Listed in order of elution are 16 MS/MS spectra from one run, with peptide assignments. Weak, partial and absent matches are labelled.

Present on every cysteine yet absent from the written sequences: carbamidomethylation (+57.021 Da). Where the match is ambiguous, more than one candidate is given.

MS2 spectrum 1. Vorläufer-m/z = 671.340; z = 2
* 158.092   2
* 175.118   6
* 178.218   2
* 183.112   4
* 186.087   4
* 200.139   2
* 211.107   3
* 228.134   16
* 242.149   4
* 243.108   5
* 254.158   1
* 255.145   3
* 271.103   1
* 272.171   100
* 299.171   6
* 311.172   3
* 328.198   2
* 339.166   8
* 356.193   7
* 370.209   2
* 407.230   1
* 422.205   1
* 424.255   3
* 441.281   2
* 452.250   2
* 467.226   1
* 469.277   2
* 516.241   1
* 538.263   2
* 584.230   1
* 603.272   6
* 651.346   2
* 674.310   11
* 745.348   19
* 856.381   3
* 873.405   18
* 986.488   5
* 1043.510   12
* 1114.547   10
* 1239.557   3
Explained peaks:
158.092  y1-NH3
175.118  y1
186.087  internal NA
200.139  a2
211.107  b2-NH3
228.134  b2
242.149  internal LQ
243.108  internal NAG
255.145  y2-NH3
272.171  y2
299.171  b3
328.198  a4
339.166  b4-NH3
356.193  b4
370.209  internal AGLQ
441.281  a5
452.250  b5-NH3
469.277  b5
516.241  y4
603.272  y5
651.346  b7-NH3
674.310  y6
745.348  y7
856.381  y8-NH3
873.405  y8
986.488  y9
1043.510  y10
1114.547  y11
Possible sequences:
1. LNAGLQAASEDPR (secure, 99%)
Protein match: Retinol-binding protein 3 (RBP3, P10745)
Species: Homo sapiens

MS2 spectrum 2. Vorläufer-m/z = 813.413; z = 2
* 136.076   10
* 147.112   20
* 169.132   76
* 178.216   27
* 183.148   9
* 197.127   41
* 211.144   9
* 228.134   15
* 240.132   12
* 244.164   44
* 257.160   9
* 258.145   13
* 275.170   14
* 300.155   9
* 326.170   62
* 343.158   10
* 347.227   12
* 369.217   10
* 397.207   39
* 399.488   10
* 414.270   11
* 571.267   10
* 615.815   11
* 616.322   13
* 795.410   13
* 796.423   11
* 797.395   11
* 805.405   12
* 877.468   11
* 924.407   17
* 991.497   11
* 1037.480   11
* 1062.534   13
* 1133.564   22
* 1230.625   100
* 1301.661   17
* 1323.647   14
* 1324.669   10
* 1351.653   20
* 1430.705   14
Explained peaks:
147.112  y1
257.160  y2-H2O
258.145  y2-NH3
275.170  y2
343.158  internal EAAA
615.815  y12++
616.322  y12++ 13C
924.407  b9
1230.625  y12
1351.653  b13
Possible sequences:
1. (-17.03)-QRQEGEAAALNTVQK (probable, 90%)
Protein match: Rootletin (CROCC, Q5TZA2)
Species: Homo sapiens

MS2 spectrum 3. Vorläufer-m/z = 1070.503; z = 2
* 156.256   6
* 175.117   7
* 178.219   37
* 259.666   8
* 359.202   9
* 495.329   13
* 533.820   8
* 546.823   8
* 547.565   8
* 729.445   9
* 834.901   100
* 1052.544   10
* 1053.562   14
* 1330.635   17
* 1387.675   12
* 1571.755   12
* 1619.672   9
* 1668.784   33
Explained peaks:
175.117  y1
359.202  y3
834.901  y17++
1330.635  y13
1387.675  y14
1571.755  y16
1668.784  y17
Possible sequences:
1. AGASGQPPSGPPGTGNEYGVSPR (probable, 90%)
Protein match: Junctional cadherin 5-associated protein (JCAD, Q9P266)
Species: Homo sapiens

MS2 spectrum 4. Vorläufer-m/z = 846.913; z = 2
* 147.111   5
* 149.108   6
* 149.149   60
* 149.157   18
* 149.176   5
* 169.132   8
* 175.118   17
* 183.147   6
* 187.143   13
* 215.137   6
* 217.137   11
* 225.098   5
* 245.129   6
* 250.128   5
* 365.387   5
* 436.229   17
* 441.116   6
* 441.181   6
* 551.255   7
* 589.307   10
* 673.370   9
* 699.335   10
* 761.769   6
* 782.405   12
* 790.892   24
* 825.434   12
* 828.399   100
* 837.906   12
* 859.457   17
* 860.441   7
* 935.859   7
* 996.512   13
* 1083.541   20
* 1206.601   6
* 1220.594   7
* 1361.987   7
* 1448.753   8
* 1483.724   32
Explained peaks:
175.118  y1
187.143  a2
215.137  b2
551.255  b9-H2O++
673.370  y5
837.906  precursor-H2O++
859.457  y6
996.512  y7
1083.541  y8
1220.594  y9
Possible sequences:
1. TLEEHSHWVWNVR (secure, 99%)
Protein match: EARP and GARP complex-interacting protein 1 (EIPR1, Q53HC9)
Species: Homo sapiens

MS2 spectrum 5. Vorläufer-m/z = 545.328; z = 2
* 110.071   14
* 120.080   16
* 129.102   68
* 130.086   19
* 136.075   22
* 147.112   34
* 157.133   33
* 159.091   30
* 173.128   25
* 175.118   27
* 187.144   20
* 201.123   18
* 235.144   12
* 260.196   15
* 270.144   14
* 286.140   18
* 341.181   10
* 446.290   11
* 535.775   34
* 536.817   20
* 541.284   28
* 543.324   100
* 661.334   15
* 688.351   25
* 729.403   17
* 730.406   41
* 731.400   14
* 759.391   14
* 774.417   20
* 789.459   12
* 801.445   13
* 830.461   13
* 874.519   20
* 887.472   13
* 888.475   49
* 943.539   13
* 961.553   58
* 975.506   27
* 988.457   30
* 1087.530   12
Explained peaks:
129.102  y1-H2O
130.086  y1-NH3
147.112  y1
260.196  y2
286.140  b3-NH3
446.290  y4
536.817  precursor-NH3++
731.400  b7
830.461  b8
874.519  y8
943.539  b9
961.553  y9
Possible sequences:
1. KSSDILSVLK (secure, 99%)
Protein match: Ras GTPase-activating-like protein IQGAP2 (IQGAP2, Q13576)
Species: Homo sapiens
Another precursor seems to contribute: LGDVYVNDAFGTAHR/3 at m/z 545.60, with y1 175.118, y5 541.284, y6 688.351, y7 759.391, y9 988.457, y10 1087.530

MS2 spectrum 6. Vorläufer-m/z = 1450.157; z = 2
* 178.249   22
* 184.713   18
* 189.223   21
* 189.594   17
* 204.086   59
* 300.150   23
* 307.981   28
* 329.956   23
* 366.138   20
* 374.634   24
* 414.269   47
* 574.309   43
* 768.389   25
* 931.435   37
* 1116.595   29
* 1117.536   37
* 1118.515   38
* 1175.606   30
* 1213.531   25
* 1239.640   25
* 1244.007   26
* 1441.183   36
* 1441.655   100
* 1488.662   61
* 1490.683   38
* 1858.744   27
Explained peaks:
414.269  y4
574.309  y5
768.389  y7
931.435  y8
1117.536  y9
1118.515  b13
1441.183  precursor-H2O++
1441.655  precursor-NH3++
Possible sequences:
1. GPNGASAGVAAQHSQCFAAWYGHCPGLK (uncertain, 60%)

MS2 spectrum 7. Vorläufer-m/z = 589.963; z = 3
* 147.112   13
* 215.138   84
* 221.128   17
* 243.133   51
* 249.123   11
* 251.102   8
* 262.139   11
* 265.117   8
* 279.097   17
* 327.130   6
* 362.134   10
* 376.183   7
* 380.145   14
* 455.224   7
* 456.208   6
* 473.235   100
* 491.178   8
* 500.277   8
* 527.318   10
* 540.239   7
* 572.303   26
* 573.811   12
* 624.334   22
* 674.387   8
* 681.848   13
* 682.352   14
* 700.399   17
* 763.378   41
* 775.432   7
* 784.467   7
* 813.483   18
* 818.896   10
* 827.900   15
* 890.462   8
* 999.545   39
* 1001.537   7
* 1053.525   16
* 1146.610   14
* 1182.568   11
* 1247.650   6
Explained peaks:
147.112  y1
215.138  a2
221.128  internal TF-CO
243.133  b2
249.123  internal TF
251.102  internal YD-CO
262.139  y2
279.097  internal YD
327.130  internal PND
362.134  internal YDT-H2O
376.183  y3
380.145  internal YDT
455.224  y4-H2O
456.208  y4-NH3
473.235  y4
500.277  y9++
572.303  y5
573.811  y10++
624.334  y11++
681.848  y12++
682.352  y12++ 13C
700.399  y6
763.378  y13++
813.483  y7
818.896  y14-H2O++
827.900  y14++
999.545  y9
1146.610  y10
1247.650  y11
Possible sequences:
1. IEYDTFGELKVPNDK (secure, 99%)
Protein match: Fumarate hydratase, mitochondrial (FH, P07954)
Species: Homo sapiens

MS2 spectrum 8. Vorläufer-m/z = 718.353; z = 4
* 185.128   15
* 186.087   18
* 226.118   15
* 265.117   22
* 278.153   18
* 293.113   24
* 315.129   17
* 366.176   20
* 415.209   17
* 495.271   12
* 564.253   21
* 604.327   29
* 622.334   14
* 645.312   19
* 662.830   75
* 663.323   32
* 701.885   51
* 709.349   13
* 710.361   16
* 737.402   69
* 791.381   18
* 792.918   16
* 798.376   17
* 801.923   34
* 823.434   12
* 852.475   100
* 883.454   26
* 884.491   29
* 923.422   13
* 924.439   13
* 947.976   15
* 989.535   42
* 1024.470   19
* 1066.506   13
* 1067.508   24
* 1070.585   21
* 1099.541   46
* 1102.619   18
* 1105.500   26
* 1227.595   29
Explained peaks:
185.128  b2
186.087  internal QG
265.117  internal EY-CO
278.153  y2
293.113  internal EY
315.129  internal GQE
415.209  y3
495.271  y8++
564.253  b5
645.312  b6-H2O
663.323  b6
701.885  y13++
737.402  y14++
791.381  b7
792.918  y15-H2O++
801.923  y15++
852.475  y7
883.454  y16++
947.976  y17++
989.535  y8
1102.619  y9
1105.500  b10
1227.595  y22++
Possible sequences:
1. LATMM(+15.99)VQGQEYEAGGSVIHPLNLHMK (uncertain, 60%)
2. LATM(+15.99)MVQGQEYEAGGSVIHPLNLHMK (outside chance, 35%)
The site of the modification is ambiguous.
Protein match: Prenylcysteine oxidase 1 (PCYOX1, Q9UHG3)
Species: Homo sapiens

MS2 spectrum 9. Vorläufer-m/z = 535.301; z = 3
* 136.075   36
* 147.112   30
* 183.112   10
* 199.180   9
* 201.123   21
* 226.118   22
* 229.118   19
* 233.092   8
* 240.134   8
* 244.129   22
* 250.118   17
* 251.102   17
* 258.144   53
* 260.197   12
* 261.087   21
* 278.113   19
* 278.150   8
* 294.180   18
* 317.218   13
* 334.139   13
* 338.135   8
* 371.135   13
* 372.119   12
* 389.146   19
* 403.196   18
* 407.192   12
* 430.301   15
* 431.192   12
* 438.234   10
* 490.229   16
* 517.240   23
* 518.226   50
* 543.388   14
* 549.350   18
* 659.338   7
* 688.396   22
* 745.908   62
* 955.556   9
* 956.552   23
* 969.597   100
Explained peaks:
136.075  Y immonium
147.112  y1
201.123  a2
229.118  b2
244.129  internal DK
260.197  y2
317.218  y3
407.192  internal YDK
430.301  y4
543.388  y5
549.350  y10++
688.396  y12++
745.908  y13++
969.597  y9
Possible sequences:
1. IDYDKPETVILGLK (secure, 99%)
Protein match: Prominin-1 (PROM1, O43490)
Species: Homo sapiens

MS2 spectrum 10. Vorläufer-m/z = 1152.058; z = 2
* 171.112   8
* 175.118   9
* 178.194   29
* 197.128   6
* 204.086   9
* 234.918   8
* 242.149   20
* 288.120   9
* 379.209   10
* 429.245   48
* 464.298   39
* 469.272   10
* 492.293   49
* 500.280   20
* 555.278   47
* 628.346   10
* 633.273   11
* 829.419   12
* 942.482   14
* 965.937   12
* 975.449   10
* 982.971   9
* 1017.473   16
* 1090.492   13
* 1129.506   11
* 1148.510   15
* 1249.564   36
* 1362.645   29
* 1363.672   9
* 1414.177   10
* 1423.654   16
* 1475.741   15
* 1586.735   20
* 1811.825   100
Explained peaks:
171.112  b2
175.118  y1
242.149  b3
464.298  a5
492.293  b5
555.278  y4
965.937  y15-H2O++
1090.492  y8
1423.654  y11
1586.735  y12
1811.825  y14
Possible sequences:
1. GLALHPQYGYLYWADWGHR (probable, 90%)
Protein match: Low-density lipoprotein receptor-related protein 2 (LRP2, P98164)
Species: Homo sapiens

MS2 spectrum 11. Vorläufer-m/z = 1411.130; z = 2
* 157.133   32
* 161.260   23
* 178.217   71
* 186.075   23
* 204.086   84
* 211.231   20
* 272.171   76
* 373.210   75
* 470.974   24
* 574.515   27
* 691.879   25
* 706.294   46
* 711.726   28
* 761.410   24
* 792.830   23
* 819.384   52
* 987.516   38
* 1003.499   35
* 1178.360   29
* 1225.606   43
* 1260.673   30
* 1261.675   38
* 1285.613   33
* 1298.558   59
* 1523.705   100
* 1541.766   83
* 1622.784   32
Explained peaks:
1298.558  b11
1523.705  y13
1622.784  y14
Possible sequences:
1. MHCAVDGEWLVPIGQCLCQAGYEK (uncertain, 60%)

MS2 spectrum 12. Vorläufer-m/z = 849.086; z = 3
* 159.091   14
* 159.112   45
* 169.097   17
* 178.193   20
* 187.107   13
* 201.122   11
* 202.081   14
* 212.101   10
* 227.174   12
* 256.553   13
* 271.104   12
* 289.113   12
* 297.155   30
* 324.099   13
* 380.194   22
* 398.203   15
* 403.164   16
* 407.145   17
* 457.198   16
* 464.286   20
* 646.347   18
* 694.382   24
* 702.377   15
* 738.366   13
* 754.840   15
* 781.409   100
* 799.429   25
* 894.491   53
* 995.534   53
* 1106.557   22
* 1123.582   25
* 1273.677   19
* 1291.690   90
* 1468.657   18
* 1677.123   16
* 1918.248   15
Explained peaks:
159.112  y3++
169.097  b2-H2O
187.107  b2
201.122  internal SI
202.081  internal SN
227.174  internal IL
271.104  internal SNS-H2O
289.113  internal SNS
297.155  internal PAQ
324.099  internal CY
398.203  internal TPAQ
403.164  internal LEC
457.198  b5-H2O
464.286  y4
646.347  y12++
694.382  y6
781.409  y7
894.491  y8
995.534  y9
1273.677  y12-H2O
1291.690  y12
Possible sequences:
1. SVSNSILECYTPAQTISTEFAVK (probable, 90%)
Protein match: Hepatocyte growth factor receptor (MET, P08581)
Species: Homo sapiens

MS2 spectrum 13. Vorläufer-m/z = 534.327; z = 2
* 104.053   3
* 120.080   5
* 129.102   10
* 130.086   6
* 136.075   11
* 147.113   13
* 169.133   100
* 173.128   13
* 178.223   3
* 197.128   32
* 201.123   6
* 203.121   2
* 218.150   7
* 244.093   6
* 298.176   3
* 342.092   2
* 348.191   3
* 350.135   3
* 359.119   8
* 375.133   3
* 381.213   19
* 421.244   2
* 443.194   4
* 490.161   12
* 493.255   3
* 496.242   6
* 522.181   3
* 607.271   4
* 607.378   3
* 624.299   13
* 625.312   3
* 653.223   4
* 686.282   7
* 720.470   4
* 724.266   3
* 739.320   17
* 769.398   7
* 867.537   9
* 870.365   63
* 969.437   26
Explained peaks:
120.080  F immonium
129.102  y1-H2O
130.086  y1-NH3
136.075  Y immonium
147.113  y1
173.128  a2
201.123  b2
348.191  b3
607.378  y5
720.470  y6
867.537  y7
Possible sequences:
1. SLFLLYALK (secure, 98%)
Protein match: Bifunctional apoptosis regulator (BFAR, Q9NZS9)
Species: Homo sapiens

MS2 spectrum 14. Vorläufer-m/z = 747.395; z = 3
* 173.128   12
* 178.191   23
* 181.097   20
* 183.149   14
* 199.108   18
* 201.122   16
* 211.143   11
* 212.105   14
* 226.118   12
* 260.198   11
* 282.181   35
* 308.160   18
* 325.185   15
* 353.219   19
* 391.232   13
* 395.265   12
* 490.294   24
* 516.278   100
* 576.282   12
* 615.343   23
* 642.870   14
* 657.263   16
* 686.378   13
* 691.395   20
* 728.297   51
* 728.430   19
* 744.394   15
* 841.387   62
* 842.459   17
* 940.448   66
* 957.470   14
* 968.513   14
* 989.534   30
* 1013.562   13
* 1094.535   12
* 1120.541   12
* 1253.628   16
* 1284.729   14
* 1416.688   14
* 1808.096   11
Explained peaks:
181.097  internal PT-H2O
199.108  internal PT
201.122  y2-NH3
212.105  internal PN
516.278  y5
615.343  y6
657.263  b6
691.395  y13-H2O++
728.297  b7
728.430  y7
841.387  b8
842.459  y8
940.448  b9
968.513  b18++
989.534  y9
1120.541  b11-H2O
Possible sequences:
1. FDHGAEAIVPTLFNLVPNSAK (secure, 99%)
Protein match: CLIP-associating protein 2 (CLASP2, O75122)
Species: Homo sapiens

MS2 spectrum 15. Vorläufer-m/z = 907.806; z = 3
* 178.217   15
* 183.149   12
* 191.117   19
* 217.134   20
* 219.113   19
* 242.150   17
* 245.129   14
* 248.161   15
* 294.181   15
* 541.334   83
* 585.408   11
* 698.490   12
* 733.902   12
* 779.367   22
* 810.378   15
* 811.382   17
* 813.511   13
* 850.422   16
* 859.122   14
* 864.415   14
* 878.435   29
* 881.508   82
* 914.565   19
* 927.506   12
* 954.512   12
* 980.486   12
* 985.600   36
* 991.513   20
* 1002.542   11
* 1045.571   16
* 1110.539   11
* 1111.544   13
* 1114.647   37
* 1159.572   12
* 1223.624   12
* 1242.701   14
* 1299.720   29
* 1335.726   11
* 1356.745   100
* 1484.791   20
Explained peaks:
217.134  a2
245.129  b2
248.161  y2
294.181  internal PPV
541.334  y5
864.415  b15++
881.508  y9
Possible sequences:
1. FPLDNDLCIAVQFGHLPATAPPVTK (probable, 90%)
Protein match: Secreted frizzled-related protein 5 (SFRP5, Q5T4F7)
Species: Homo sapiens

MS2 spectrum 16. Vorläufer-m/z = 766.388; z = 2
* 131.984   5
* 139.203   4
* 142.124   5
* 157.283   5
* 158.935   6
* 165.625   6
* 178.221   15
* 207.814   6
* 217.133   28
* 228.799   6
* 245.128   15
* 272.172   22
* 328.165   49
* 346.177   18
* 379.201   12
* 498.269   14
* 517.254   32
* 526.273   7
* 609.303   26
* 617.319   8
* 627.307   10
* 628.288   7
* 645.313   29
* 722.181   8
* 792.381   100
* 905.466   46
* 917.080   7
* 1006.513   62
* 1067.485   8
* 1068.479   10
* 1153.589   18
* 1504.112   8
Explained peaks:
217.133  internal PF-CO
245.128  internal PF
272.172  y2
328.165  internal PFT-H2O
346.177  internal PFT
379.201  b4
517.254  y5
609.303  b6-H2O
627.307  b6
628.288  y6-NH3
645.313  y6
792.381  y7
905.466  y8
1006.513  y9
1153.589  y10
Possible sequences:
1. (-17.03)-QGLPFTIFQGGMPR (secure, 98%)
Protein match: LLGL scribble cell polarity complex component 2 (LLGL2, Q6P1M3)
Species: Homo sapiens

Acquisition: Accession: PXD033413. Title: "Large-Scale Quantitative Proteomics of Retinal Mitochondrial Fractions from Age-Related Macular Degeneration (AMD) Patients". The biological material was derived from Homo sapiens. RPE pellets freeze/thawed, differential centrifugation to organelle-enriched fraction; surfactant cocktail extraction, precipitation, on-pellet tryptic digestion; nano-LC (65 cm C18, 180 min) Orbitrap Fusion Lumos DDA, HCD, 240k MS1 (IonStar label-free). Experimental condition: material: retinal pigment epithelium, organelle-enriched fraction; clinical group: early AMD (Minnesota Grading System stage 2). enzyme=trypsin. Mass spectrometer used: Orbitrap Fusion Lumos.